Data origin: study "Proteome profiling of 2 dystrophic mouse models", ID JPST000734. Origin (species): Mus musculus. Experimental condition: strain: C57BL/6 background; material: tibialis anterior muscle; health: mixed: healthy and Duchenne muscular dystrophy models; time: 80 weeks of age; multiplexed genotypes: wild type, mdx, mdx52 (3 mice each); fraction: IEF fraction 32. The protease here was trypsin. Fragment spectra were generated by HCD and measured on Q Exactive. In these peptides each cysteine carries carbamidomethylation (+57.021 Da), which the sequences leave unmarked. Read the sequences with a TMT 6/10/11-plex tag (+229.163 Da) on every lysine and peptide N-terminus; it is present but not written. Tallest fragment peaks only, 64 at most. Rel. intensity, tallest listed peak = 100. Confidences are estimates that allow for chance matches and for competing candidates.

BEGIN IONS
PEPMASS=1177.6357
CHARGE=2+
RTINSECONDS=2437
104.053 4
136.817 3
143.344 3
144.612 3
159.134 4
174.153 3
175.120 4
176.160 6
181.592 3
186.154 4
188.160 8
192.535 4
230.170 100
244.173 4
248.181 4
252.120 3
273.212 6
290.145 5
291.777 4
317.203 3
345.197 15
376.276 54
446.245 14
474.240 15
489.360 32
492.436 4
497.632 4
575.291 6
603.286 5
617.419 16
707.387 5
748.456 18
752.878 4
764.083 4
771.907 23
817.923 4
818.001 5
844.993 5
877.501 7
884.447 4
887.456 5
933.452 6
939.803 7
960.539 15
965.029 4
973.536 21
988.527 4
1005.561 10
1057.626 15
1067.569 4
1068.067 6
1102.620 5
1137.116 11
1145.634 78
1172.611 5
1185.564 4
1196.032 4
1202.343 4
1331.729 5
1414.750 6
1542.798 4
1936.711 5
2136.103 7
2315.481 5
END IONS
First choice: DEEKM[Oxidation]ELQEMQLK, secure, 99%
Modifications: oxidation on M5
Formula: C92[13C]12H175N20[15N]3O33S2
Calculated monoisotopic mass: 2353.2478 Da
Precursor mass error: +3.9 ppm
Cleavages seen: 10 of 12
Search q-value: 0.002
Protein's organism: Mus musculus
Measured neutral mass: 2353.257 Da
Labelled peaks: 104.053 is M immonium, 230.170 is tag ion, 317.203 is a1, 345.197 is b1, 376.276 is y1, 446.245 is a2, 474.240 is b2, 489.360 is y2, 575.291 is a3, 603.286 is b3, 617.419 is y3, 748.456 is y4, 877.501 is y5, 933.452 is b11(2+), 960.539 is b4, 988.527 is y6-17, 1005.561 is y6, 1145.634 is parent-64(2+), 1542.798 is b9-64